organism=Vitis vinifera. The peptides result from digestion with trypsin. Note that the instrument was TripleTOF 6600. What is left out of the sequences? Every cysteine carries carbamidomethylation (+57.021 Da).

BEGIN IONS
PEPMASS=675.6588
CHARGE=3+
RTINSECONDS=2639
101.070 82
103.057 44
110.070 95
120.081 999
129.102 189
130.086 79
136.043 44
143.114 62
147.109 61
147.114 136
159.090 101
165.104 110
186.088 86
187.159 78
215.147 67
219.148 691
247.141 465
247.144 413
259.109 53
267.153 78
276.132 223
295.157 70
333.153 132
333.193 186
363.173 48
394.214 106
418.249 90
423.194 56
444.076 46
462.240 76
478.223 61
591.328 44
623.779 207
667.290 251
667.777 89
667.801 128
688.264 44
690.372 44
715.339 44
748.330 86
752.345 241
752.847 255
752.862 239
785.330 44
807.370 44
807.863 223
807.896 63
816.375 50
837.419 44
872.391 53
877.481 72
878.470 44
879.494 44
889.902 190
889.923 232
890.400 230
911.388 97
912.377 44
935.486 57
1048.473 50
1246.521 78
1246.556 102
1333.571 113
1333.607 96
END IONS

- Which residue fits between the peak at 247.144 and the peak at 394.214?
  gap=147.070; residue=phenylalanine (F); residue mass=147.068

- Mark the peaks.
  101.070: Q immonium
110.070: H immonium
120.081: F immonium
129.102: y1-H2O
130.086: y1-NH3
147.114: y1
159.090: W immonium
186.088: internal QG
219.148: a2
247.144: b2
276.132: internal FQ
333.153: internal FQG
333.193: y2
394.214: b3
423.194: internal SPTH
462.240: y3
623.779: y10 2+
667.290: y11 2+
667.801: y11 2+ 13C
715.339: y12-NH3 2+
748.330: y6
752.345: y13 2+
752.847: y13 2+ 13C
807.370: y14-H2O 2+
807.863: y14-NH3 2+
816.375: y14 2+
889.902: y15 2+
890.400: y15 2+ 13C
911.388: y7
912.377: y7 13C
1048.473: y8
1246.556: y10
1333.571: y11

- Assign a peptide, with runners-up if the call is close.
  VFFQGISPTHYNGDEWK (prob. 99%)

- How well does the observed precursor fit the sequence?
  The theoretical m/z is 675.6549, which gives an error of +5.8 ppm.

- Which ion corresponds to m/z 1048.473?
  The signal at m/z 1048.473 is annotated y8: the last 8 residues (HYNGDEWK), charge 1+.